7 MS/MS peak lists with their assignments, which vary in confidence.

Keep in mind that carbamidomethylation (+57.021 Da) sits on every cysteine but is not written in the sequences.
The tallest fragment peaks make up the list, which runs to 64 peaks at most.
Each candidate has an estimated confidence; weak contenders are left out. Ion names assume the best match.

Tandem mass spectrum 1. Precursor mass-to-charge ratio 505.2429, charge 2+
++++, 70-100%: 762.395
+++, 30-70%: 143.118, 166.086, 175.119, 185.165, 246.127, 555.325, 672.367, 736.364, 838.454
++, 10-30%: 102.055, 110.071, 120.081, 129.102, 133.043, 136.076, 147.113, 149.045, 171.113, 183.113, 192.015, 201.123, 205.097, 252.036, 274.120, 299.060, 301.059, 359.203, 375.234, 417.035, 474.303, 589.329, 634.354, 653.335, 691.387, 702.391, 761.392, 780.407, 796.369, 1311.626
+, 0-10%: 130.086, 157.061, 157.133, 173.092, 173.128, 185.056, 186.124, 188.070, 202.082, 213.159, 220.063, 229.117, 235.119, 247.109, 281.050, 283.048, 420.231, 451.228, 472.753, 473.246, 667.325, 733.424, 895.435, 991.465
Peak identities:
246.127: a2
736.364: y6
175.119: y1
672.367: y6-CH4SO
589.329: y5
274.120: b2
133.043: a1
375.234: y3
474.303: y4
473.246: precursor-CH4SO^2+
Leading candidate: CLM[Oxidation]DVLSR
Confidence: 99%
Calculated mass: 1008.4732 Da

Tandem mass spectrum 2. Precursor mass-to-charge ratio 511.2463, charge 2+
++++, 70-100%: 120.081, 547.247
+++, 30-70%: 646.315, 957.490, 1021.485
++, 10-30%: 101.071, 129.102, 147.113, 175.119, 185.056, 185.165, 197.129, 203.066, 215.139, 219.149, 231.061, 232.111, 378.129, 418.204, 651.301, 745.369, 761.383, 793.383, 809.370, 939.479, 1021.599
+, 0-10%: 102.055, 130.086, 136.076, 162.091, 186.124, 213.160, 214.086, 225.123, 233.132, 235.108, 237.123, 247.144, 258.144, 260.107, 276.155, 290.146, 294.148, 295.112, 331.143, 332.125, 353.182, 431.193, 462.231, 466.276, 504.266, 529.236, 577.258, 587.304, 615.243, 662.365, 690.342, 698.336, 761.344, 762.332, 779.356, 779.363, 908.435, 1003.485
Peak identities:
1021.485: precursor
147.113: y1
215.139: a2
651.301: y5
101.071: imm. Q
129.102: y1-H2O
504.266: y4
130.086: y1-NH3
762.332: y6-NH3
353.182: b3-H2O
225.123: b2-H2O
258.144: y2-H2O
276.155: y2
615.243: b5-H2O
761.344: y6-H2O
587.304: y5-CH4SO
779.363: y6
102.055: a1
Leading candidate: ELQM[Oxidation]DLEK
Confidence: 90%
Calculated mass: 1020.4798 Da

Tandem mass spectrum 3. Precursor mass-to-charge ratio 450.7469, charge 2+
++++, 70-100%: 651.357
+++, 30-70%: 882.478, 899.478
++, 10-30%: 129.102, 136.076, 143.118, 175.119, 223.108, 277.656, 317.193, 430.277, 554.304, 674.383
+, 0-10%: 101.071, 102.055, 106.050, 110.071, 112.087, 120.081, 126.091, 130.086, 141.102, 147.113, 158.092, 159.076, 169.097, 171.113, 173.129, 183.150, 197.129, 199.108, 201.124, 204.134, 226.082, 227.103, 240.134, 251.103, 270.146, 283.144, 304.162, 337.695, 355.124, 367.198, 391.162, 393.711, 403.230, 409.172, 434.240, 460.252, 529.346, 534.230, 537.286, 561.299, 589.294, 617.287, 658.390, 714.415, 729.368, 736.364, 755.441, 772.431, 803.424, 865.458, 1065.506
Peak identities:
175.119: y1
430.277: y4
317.193: y3
658.390: y6
529.346: y5
102.055: imm. E
355.124: b3-NH3
772.431: y7
101.071: a1
226.082: b2-NH3
158.092: y1-NH3
112.087: imm. R-NH3
Leading candidate: QNEVIAAR
Confidence: 95%
Calculated mass: 899.4825 Da

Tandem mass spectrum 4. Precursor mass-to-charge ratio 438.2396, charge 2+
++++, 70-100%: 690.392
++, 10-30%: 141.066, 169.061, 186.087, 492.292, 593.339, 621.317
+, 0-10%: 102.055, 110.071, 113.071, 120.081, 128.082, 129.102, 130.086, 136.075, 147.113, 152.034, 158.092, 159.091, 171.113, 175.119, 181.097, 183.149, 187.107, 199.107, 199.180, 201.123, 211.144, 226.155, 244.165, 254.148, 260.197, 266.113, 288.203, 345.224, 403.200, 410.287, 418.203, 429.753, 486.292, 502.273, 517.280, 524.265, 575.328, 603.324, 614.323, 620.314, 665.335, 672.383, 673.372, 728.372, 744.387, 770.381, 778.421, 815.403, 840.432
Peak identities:
690.392: y6
593.339: y5
492.292: y4
186.087: b2
169.061: b2-NH3
175.119: y1
171.113: int. GL
345.224: y3
199.107: int. PT
120.081: imm. F
158.092: a2
672.383: y6-H2O
673.372: y6-NH3
288.203: y2
403.200: int. PTFG
181.097: int. PT-H2O
575.328: y5-H2O
266.113: b3-NH3
Leading candidate: ANPTFGLR
Confidence: 98%
Calculated mass: 874.4661 Da

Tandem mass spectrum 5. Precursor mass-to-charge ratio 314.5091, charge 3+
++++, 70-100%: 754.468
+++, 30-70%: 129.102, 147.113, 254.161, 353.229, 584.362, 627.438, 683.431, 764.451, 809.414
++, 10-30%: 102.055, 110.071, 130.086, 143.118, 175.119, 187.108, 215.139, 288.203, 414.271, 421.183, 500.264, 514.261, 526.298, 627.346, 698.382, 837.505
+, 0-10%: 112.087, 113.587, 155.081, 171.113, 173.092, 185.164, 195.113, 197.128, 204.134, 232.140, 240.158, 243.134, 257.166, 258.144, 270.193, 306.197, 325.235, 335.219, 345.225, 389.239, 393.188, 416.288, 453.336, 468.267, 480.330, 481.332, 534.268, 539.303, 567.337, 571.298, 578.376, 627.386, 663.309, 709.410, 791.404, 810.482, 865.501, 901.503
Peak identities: none
Leading candidate: not identified

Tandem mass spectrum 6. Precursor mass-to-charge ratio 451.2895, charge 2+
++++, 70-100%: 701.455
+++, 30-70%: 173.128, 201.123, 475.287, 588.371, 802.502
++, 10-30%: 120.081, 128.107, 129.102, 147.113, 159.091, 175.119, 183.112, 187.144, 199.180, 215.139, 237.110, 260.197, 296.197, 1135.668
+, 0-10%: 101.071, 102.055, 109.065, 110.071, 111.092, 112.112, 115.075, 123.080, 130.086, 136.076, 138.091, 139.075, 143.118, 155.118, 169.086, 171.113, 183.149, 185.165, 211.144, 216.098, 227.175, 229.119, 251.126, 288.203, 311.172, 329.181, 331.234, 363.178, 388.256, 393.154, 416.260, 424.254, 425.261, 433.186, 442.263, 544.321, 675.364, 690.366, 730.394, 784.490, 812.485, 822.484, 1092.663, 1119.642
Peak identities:
701.455: y6
588.371: y5
802.502: y7
173.128: a2
475.287: y4
201.123: b2
187.144: int. TL-CO
199.180: int. LI-CO
296.197: b3-H2O
183.112: b2-H2O
215.139: int. TL
129.102: y1-H2O
147.113: y1
260.197: y2
329.181: int. ISQ
442.263: int. LISQ
227.175: int. LI
216.098: int. SQ
130.086: y1-NH3
784.490: y7-H2O
101.071: imm. Q
311.172: int. ISQ-H2O
388.256: y3
Leading candidate: VTLISQLK
Confidence: 99%
Calculated mass: 900.5644 Da

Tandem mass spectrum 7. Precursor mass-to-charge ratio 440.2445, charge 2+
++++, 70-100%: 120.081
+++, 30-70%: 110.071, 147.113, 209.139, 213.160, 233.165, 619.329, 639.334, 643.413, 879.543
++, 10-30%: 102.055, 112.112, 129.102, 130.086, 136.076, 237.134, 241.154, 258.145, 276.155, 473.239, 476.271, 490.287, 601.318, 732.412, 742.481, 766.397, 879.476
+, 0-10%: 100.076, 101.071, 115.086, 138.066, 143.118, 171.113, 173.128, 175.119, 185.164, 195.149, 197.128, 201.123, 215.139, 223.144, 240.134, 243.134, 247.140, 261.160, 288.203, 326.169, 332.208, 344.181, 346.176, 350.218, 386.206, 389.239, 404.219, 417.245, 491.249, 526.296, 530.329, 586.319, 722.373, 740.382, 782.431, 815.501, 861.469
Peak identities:
120.081: imm. F
619.329: y5
233.165: a2
147.113: y1
129.102: y1-H2O
732.412: y6
237.134: y4-NH3^2+
276.155: y2
130.086: y1-NH3
879.476: precursor
258.145: y2-H2O
473.239: b4-H2O
601.318: y5-H2O
102.055: imm. E
490.287: y4
389.239: y3
491.249: b4
261.160: b2
326.169: int. LET-H2O
243.134: int. LE
215.139: int. TL
197.128: int. TL-H2O
344.181: int. LET
586.319: b5-H2O
Leading candidate: FLETLEK
Confidence: 95%
Calculated mass: 878.4749 Da

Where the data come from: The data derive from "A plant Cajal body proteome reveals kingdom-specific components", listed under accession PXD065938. Source species: Nicotiana benthamiana. Proteins were proteolysed with trypsin. Where isotope peaks gave a fragment's charge, it was converted to its singly charged m/z.